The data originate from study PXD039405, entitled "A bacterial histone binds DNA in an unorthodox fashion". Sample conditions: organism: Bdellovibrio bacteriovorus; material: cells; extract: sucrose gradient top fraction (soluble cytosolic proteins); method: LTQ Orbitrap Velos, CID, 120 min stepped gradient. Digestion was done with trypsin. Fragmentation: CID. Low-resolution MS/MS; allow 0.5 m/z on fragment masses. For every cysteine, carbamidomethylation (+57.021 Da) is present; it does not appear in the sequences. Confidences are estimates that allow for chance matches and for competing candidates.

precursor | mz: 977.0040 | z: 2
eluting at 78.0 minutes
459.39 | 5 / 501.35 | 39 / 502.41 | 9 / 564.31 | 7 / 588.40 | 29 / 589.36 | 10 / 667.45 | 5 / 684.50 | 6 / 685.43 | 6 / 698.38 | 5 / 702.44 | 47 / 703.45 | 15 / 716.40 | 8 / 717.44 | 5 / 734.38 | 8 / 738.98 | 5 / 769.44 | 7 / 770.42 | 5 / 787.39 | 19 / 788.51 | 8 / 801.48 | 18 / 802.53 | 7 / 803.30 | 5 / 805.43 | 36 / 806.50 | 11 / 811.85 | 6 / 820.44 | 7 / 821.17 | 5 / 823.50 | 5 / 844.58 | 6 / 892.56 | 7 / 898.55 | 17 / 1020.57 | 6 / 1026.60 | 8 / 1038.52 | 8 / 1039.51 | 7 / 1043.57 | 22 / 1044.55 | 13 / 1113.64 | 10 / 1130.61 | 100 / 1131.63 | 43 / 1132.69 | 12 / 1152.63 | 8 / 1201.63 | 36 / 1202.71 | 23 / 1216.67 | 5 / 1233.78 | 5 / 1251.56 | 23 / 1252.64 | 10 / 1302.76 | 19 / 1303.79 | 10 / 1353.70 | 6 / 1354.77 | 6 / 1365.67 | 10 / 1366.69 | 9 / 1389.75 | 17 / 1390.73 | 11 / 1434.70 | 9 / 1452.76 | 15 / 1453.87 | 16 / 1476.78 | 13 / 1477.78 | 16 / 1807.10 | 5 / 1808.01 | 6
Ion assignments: b4-H2O at 459.39 | y5 at 501.35 | y5 M+1 at 502.41 | b5 at 564.31 | y6 at 588.40 | y6 M+1 at 589.36 | y7-H2O at 684.50 | y7 at 702.44 | y7 M+1 at 703.45 | b7-H2O at 734.38 | y15(2+) at 738.98 | y8 at 801.48 | y8 M+1 at 802.53 | b8-H2O at 805.43 | b8-H2O M+1 at 806.50 | y16(2+) at 820.44 | b8 at 823.50 | b9-H2O at 892.56 | y9-NH3 at 898.55 | b10-H2O at 1020.57 | y10-NH3 at 1026.60 | b10 at 1038.52 | y10 at 1043.57 | y10 M+1 at 1044.55 | y11-NH3 at 1113.64 | y11 at 1130.61 | y11 M+1 at 1131.63 | b11 at 1152.63 | y12 at 1201.63 | y12 M+1 at 1202.71 | b12-H2O at 1233.78 | b12 at 1251.56 | b12 M+1 at 1252.64 | y13 at 1302.76 | y13 M+1 at 1303.79 | b13 at 1365.67 | b13 M+1 at 1366.69 | y14 at 1389.75 | y14 M+1 at 1390.73 | b14-H2O at 1434.70 | b14 at 1452.76 | b14 M+1 at 1453.87 | y15 at 1476.78 | b18 at 1807.10 | b18 M+1 at 1808.01
Plausible peptides: {"VLTYSSTASQNVNSPSGLK": "very strong, 99%"}
Elemental formula: C83H137N23O31
Precursor mass error: +4.3 ppm
Matched intensity: 84%
Backbone bonds with an ion: 13 of 18
Source protein: Uncharacterized protein (B9G79_04905, A0A1Z3N663)
Residues: 1075-1093
Precursor neutral mass: 1951.993 Da